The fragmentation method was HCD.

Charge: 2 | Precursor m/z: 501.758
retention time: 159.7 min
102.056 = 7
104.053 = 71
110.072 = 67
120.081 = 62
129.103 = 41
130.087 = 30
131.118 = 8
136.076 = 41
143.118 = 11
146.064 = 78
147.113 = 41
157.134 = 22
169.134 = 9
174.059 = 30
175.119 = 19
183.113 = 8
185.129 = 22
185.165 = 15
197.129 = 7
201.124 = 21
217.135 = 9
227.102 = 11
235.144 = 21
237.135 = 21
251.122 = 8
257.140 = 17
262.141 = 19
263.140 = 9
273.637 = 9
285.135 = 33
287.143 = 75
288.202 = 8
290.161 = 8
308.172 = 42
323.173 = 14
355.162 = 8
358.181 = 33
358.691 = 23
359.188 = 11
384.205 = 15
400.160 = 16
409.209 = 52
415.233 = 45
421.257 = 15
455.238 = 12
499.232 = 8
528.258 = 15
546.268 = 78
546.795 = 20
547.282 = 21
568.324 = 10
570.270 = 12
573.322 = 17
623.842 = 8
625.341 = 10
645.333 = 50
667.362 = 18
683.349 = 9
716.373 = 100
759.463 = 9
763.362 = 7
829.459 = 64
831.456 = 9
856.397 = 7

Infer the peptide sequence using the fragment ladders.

With a charge of 2+, the precursor at m/z 501.758 amounts to 1001.501 Da as a neutral molecule.

From a start of water plus a proton (19.018), the y ions read from the C-terminal end:
y1 147.113: +128.095 = K
y2 262.141: +115.028 = D
y3 409.209: +147.068 = F
y4 546.268: +137.059 = H
y5 645.333: +99.065 = V
y6 716.373: +71.040 = A
y7 829.459: +113.086 = L/I
Last y ion to whole peptide (MH+): 173.05 = M with the terminal +42.01

b-ion series, N-terminus onward, starting at 1.007 (a proton):
b1 174.059: +173.052 = M with the terminal +42.01
b2 287.143: +113.084 = L/I
b3 358.181: +71.038 = A
b 856.397: +498.216 = a gap of unknown composition
From the last b ion to the whole peptide (MH+, less water): 128.10 = K

For the matched peptide, (+42.01)-MLAVHFDK, the calculated mass is 1001.500 Da. The masses do not tell L from I, so that choice is not read from the ladders.

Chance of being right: 99%
Marked peaks:
* 104.05 = M immonium
* 110.07 = H immonium
* 120.08 = F immonium
* 129.10 = y1-H2O
* 130.09 = y1-NH3
* 146.06 = a1
* 147.11 = y1
* 157.13 = internal LA-CO
* 174.06 = b1
* 185.13 = internal LA
* 237.14 = internal VH
* 257.14 = internal HF-CO
* 262.14 = y2
* 273.64 = y4²⁺
* 285.14 = internal HF
* 287.14 = b2
* 308.17 = internal AVH
* 323.17 = y5²⁺
* 358.18 = b3
* 358.69 = y6²⁺
* 384.21 = internal VHF
* 400.16 = internal HFD
* 409.21 = y3
* 415.23 = y7²⁺
* 421.26 = internal LAVH
* 455.24 = internal AVHF
* 499.23 = internal VHFD
* 528.26 = y4-H2O
* 546.27 = y4
* 645.33 = y5
* 716.37 = y6
* 829.46 = y7
* 856.40 = b7